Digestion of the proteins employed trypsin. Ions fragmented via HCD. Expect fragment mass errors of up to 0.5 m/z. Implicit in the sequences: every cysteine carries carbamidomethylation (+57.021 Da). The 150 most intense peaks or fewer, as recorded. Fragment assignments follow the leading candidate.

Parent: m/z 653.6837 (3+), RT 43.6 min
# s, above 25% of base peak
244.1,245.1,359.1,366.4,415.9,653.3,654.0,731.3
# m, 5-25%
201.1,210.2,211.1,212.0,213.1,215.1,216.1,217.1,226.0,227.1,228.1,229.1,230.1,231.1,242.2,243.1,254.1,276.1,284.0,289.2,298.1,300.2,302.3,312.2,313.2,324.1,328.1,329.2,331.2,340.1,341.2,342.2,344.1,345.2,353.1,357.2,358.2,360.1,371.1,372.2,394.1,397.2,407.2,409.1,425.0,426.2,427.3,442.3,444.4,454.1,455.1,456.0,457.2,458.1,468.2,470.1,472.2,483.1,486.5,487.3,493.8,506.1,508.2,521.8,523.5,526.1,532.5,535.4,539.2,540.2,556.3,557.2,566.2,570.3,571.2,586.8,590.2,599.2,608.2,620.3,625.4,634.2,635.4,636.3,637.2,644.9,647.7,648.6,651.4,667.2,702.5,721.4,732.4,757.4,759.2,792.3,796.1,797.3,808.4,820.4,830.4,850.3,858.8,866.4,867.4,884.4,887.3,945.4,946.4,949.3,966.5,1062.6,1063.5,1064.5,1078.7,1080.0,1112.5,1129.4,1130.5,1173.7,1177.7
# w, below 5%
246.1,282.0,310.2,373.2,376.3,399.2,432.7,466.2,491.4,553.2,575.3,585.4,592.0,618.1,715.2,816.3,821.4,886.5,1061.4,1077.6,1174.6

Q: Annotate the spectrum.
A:
366.4: y(6) 2+
731.3: y(6)
244.1: b(2)
359.1: y(3)
415.9: y(7) 2+ or b(4)
634.2: y(5)
487.3: y(4)
732.4: y(6) iso1
651.4: y(11) 2+
1173.7: y(10)
945.4: y(8)
830.4: y(7)
1129.4: b(10)
345.2: b(3)
1130.5: b(10) iso1
360.1: y(3) iso1
946.4: y(8) iso1
1174.6: y(10) iso1

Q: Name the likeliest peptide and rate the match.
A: WGTAELKDIDVPFKPSR (confidence 99%)

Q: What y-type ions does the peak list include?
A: y3, y4, y5, y6, y7, y8, y10 and y11.